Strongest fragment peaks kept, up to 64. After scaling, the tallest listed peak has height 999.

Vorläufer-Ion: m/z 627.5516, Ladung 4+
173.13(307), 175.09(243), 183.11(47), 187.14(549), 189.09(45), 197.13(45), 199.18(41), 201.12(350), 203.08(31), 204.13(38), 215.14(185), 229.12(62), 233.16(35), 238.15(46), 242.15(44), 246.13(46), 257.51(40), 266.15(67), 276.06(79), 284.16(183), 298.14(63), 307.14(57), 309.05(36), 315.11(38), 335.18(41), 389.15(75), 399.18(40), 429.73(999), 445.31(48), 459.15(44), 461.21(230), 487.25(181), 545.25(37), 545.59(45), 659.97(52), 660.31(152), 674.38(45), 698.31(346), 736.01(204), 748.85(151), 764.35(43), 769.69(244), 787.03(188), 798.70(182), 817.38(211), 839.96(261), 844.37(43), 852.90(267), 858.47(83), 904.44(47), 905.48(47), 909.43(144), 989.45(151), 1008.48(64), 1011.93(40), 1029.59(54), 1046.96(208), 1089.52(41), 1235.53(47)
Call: LSTLDC(+57.02)LAHNFFDDLRQPGC(+57.02)K
Match confidence: near certain
Bonds covered: 13 of 20; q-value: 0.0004; Measured neutral mass: 2506.177 Da; Order not shown by the fragments: N10-D13, L15-Q17, P18-G19, C20-K21
Assigned peaks:
mz,ion
429.73,y7++
187.14,internal-TL-CO
201.12,b2
698.31,y17+++
173.13,a2
852.90,y14++
769.69,y19+++
461.21,y4
817.38,y13++
1046.96,y17++
736.01,y18+++
215.14,internal-TL
284.16,b3-H2O
798.70,y20+++
487.25,y8++
748.85,y12++
989.45,y16++
909.43,y15++
858.47,y7
276.06,internal-DC(+57.02)
389.15,internal-LDC(+57.02)
229.12,internal-LD
307.14,y2
659.97,y16+++
183.11,b2-H2O
189.09,internal-ST
545.59,y13+++ isotope
197.13,internal-TL-H2O
844.37,y14-NH3++
315.11,internal-PGC(+57.02)
545.25,y13+++

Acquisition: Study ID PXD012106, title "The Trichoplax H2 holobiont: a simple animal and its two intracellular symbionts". The specimen is from Trichoplax sp. H2. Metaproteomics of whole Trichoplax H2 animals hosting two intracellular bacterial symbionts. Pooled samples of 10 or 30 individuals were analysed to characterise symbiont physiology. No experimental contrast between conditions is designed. Conditions of this sample: material: whole animals. Proteins were cut into peptides with trypsin. Acquisition: HCD on Q Exactive.